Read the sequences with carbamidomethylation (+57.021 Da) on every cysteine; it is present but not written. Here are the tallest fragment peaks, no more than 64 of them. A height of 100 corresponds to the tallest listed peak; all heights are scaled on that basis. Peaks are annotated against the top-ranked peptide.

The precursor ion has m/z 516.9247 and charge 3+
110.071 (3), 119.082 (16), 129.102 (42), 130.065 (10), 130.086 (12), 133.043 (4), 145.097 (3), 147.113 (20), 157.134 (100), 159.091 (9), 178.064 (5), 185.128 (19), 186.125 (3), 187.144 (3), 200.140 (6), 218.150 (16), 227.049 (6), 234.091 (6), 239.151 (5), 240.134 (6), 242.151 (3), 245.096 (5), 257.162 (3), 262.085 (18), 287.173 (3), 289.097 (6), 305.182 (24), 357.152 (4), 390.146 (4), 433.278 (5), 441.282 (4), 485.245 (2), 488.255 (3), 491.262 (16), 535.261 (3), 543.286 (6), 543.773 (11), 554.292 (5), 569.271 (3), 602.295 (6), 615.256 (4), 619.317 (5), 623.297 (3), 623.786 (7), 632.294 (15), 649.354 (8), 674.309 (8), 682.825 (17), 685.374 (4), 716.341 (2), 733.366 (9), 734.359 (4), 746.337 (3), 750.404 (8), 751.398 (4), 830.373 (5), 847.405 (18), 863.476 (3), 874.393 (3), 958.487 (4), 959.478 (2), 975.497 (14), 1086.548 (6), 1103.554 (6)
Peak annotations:
147.113 y1
218.150 y2
305.182 y3
491.262 y4
619.317 y5
733.366 y6
847.405 y7
975.497 y8
488.255 y8++
1103.554 y9
632.294 y10++
682.825 y11++
185.128 b2
129.102 y1-H2O
130.086 y1-NH3
200.140 y2-H2O
287.173 y3-H2O
602.295 y5-NH3
716.341 y6-NH3
830.373 y7-NH3
958.487 y8-NH3
1086.548 y9-NH3
543.286 y9-H2O++
543.773 y9-NH3++
623.297 y10-H2O++
623.786 y10-NH3++
674.309 y11-NH3++
157.134 a2
234.091 int(TC-CO)
257.162 int(QK)
262.085 int(TC)
289.097 int(CQ)
357.152 int(NNQ)
390.146 int(TCQ)
485.245 int(QKNN)
133.043 Imm-C(cam)
159.091 Imm-W
Candidate: AITCQKNNQWSAK (secure, 99%)
Chemical formula: C65H105N21O21S; Theoretical neutral mass: 1547.7515 Da; Precursor error: +0.5 ppm; Residues the ladder does not order: A1-I2

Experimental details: Sample conditions: run type: standard. Fragmentation: HCD. These are synthetic peptides, not a digest.